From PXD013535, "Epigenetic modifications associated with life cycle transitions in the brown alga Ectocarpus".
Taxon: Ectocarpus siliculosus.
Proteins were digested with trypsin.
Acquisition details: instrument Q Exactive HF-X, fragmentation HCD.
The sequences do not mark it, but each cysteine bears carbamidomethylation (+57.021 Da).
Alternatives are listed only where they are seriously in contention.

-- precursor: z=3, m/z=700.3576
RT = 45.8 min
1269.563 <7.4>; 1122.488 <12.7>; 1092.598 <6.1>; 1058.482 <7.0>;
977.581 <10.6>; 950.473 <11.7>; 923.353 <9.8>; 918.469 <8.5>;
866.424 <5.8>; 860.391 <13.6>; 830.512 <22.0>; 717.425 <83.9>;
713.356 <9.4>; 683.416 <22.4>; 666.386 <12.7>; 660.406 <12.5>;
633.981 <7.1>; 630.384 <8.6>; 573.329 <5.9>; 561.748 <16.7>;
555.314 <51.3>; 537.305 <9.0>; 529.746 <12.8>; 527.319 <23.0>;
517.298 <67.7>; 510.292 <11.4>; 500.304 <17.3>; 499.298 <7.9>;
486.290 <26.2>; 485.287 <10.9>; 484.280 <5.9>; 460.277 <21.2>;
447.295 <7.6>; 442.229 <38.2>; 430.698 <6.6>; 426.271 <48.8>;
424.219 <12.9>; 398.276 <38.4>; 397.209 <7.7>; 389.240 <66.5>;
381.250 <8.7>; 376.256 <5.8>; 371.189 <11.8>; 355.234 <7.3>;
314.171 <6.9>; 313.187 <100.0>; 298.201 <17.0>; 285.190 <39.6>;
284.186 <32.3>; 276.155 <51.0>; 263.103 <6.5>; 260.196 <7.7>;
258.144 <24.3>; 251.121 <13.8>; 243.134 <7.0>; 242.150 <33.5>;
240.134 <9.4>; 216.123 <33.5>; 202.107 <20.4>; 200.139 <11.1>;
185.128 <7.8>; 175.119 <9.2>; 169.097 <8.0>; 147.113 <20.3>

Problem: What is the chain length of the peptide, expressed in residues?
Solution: 22 residues.

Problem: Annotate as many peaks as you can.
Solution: y1 at 147.113, b2 at 200.139, int. APA at 240.134, y3 at 376.256, b10^2+ at 430.698, y4 at 447.295, b12^2+ at 561.748, y20^3+ at 633.981, y7 at 660.406, b9 at 713.356, y8 at 717.425, y9 at 830.512, b10 at 860.391, y18^2+ at 866.424, y20-CH4SO^2+ at 918.469, y20^2+ at 950.473, y10 at 977.581, y11 at 1092.598, b12 at 1122.488, b13 at 1269.563

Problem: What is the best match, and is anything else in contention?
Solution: KAPASSGGGM[Oxidation]FDFLGGGVATKK [0.99]